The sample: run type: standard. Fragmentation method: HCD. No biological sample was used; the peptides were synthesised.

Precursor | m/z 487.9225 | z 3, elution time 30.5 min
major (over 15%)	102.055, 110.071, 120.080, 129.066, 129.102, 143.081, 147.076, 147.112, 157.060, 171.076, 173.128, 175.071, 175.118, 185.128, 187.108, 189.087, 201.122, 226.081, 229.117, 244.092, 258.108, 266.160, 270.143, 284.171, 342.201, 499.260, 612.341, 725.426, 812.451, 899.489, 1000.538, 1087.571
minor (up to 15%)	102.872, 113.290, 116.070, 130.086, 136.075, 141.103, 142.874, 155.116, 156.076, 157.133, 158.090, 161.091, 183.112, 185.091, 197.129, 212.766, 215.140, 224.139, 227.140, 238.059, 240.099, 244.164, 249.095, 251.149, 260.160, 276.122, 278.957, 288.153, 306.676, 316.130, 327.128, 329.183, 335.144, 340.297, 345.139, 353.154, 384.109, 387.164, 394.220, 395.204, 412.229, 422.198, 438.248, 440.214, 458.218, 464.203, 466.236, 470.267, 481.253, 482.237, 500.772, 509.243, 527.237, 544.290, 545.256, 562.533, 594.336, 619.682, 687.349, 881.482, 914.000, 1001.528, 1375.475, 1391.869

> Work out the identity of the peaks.
147.112  y1 +K
284.171  y2 +H
412.229  y3 +Q
499.260  y4 +S
612.341  y5 +L
306.676  y5^2+
725.426  y6 +I
812.451  y7 +S
899.489  y8 +S
1000.538  y9 +T
500.772  y9^2+
1087.571  y10 +S
544.290  y10^2+
175.071  b2 +SS
129.102  y1-18
130.086  y1-17
266.160  y2-18
394.220  y3-18
395.204  y3-17
481.253  y4-18
482.237  y4-17
594.336  y5-18
881.482  y8-18
157.060  b2-18
244.092  b3-18
545.256  b6-18
147.076  a2
270.143  int. SSL-18
288.153  int. SSL
329.183  int. LSQ
335.144  int. SQH-18
353.154  int. SQH
466.236  int. LSQH
110.071  immonium H

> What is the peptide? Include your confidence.
SSSLSTSSILSQHK, secure